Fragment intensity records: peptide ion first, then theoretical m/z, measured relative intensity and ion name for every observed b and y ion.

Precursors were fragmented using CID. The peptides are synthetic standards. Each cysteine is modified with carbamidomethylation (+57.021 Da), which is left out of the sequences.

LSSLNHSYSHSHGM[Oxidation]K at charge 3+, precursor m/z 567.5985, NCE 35
201.123 / 6% <b2>
244.618 / 1% <y4++>
288.134 / 3% <y5++>
288.155 / 3% <b3>
294.148 / 1% <y2>
351.170 / 2% <y3>
356.663 / 3% <y6++>
370.190 / 1% <b7++>
400.179 / 2% <y7++>
401.239 / 2% <b4>
481.711 / 2% <y8++>
488.229 / 6% <y4>
495.238 / 31% <b9++>
515.282 / 2% <b5>
525.227 / 6% <y9++>
563.767 / 1% <b10++>
575.261 / 4% <y5>
593.757 / 10% <y10++>
607.283 / 5% <b11++>
650.778 / 19% <y11++>
652.341 / 4% <b6>
675.813 / 4% <b12++>
704.324 / 2% <b13++>
707.320 / 17% <y12++>
712.320 / 3% <y6>
739.373 / 1% <b7>
750.836 / 100% <y13++>
777.841 / 12% <b14++>
794.352 / 64% <y14++>
799.352 / 13% <y7>
902.437 / 1% <b8>
962.415 / 1% <y8>
989.469 / 1% <b9>
1049.447 / 1% <y9>
1126.528 / 1% <b10>
1186.506 / 1% <y10>
1213.560 / 1% <b11>
1300.549 / 1% <y11>

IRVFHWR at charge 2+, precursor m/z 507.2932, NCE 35
175.119 / 6% <y1>
270.192 / 3% <b2>
323.166 / 1% <y4++>
327.198 / 2% <b5++>
361.198 / 6% <y2>
369.261 / 2% <b3>
420.237 / 5% <b6++>
498.257 / 100% <y3>
516.329 / 2% <b4>
645.326 / 5% <y4>
653.388 / 10% <b5>
744.394 / 12% <y5>
839.468 / 10% <b6>
900.495 / 1% <y6>

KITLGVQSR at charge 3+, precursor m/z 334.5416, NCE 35
172.121 / 1% <b3++>
175.119 / 6% <y1>
195.608 / 20% <y3++>
242.186 / 2% <b2>
245.143 / 10% <y4++>
257.173 / 5% <b5++>
262.151 / 24% <y2>
273.653 / 9% <y5++>
306.708 / 40% <b6++>
330.195 / 1% <y6++>
343.234 / 4% <b3>
370.737 / 28% <b7++>
380.719 / 5% <y7++>
390.210 / 100% <y3>
414.253 / 3% <b8++>
437.261 / 7% <y8++>
456.318 / 10% <b4>
489.278 / 3% <y4>
513.340 / 62% <b5>
546.299 / 2% <y5>
612.408 / 16% <b6>
659.383 / 1% <y6>
740.466 / 1% <b7>

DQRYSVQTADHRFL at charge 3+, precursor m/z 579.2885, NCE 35
200.601 / 1% <b3++>
244.093 / 4% <b2>
279.170 / 7% <y2>
286.669 / 65% <y4++>
325.648 / 4% <b5++>
344.182 / 21% <y5++>
375.182 / 12% <b6++>
379.701 / 22% <y6++>
400.194 / 9% <b3>
430.225 / 66% <y7++>
435.271 / 26% <y3>
439.212 / 14% <b7++>
494.254 / 20% <y8++>
525.254 / 8% <b9++>
543.788 / 14% <y9++>
563.257 / 6% <b4>
572.330 / 90% <y4>
587.304 / 2% <y10++>
650.289 / 32% <b5>
651.297 / 16% <b11++>
668.836 / 15% <y11++>
687.357 / 100% <y5>
729.348 / 24% <b12++>
746.886 / 8% <y12++>
749.358 / 88% <b6>
758.394 / 81% <y6>
802.882 / 4% <b13++>
859.442 / 99% <y7>
877.416 / 38% <b7>
978.464 / 12% <b8>
987.501 / 11% <y8>
1049.501 / 11% <b9>
1086.569 / 1% <y9>
1164.528 / 17% <b10>
1173.601 / 1% <y10>